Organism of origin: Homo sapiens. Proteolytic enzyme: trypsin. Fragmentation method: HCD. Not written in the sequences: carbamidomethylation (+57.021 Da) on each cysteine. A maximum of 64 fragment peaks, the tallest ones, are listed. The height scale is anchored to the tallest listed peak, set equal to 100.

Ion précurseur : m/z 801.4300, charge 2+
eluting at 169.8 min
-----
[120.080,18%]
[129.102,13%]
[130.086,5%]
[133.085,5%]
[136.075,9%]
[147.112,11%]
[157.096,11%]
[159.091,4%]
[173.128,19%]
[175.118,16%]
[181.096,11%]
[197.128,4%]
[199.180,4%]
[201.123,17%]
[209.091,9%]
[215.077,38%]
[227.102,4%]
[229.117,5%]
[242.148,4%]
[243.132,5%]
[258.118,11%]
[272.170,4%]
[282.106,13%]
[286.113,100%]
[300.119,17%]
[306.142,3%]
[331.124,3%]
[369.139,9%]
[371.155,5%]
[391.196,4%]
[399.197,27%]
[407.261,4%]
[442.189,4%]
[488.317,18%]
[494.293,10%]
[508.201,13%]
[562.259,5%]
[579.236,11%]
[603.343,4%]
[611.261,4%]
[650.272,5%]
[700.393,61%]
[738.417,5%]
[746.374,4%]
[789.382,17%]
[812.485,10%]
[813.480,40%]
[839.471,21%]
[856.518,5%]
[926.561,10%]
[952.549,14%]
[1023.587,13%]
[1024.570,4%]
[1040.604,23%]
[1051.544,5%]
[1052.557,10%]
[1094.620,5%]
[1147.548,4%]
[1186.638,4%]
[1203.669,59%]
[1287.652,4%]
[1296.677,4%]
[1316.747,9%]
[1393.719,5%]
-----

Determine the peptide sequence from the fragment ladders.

The precursor ion (m/z 801.4300, charge 2+) has a neutral mass of 1600.845 Da.

y ladder as read from the C-terminus, with water plus a proton (19.018) as the base:
y1 175.118: +156.100 = R
y 488.317: +313.199 = a stretch of undetermined residues
y 603.343: +115.026 = D
y 700.393: +97.050 = P
y 813.480: +113.087 = L/I
y 926.561: +113.081 = L/I
y 1040.604: +114.043 = N
y 1203.669: +163.065 = Y
y 1316.747: +113.078 = L/I
Step from the final y ion to the whole peptide (MH+): 285.11 = a stretch of undetermined residues

The b series goes from the N-terminus, and its starting value is a proton (1.007):
b 215.077: +214.070 = a stretch of undetermined residues
b 286.113: +71.036 = A
b 399.197: +113.084 = L/I
b 562.259: +163.062 = Y
b 789.382: +227.123 = a gap that may be A + R, or L/I + N, or Q + V (this step gives no order)

Combined: {214.070}ALYNLLPD{313.199}R. These steps give only the mass of each gap. I and L are not distinguished.

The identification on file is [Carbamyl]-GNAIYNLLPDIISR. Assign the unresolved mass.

[Carbamyl]-GN weighs 214.070, for the gap of 214.070.
IIS weighs 313.200, for the gap of 313.199.
The whole peptide comes to 1600.857 Da, against 1600.845 measured.

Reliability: 99%
Peak identities: 286.113 b3, 700.393 y6, 1203.669 y10, 813.480 y7, 215.077 b2, 399.197 b4, 1040.604 y9, 173.128 IS-CO internal, 488.317 y4, 201.123 IS internal, 789.382 b7, 175.118 y1, 1023.587 y9-NH3, 258.118 a3, 926.561 y8, 1316.747 y11, 136.075 imm Y, 562.259 b5, 229.117 DI internal, 391.196 IYN internal, 1186.638 y10-NH3, 603.343 y5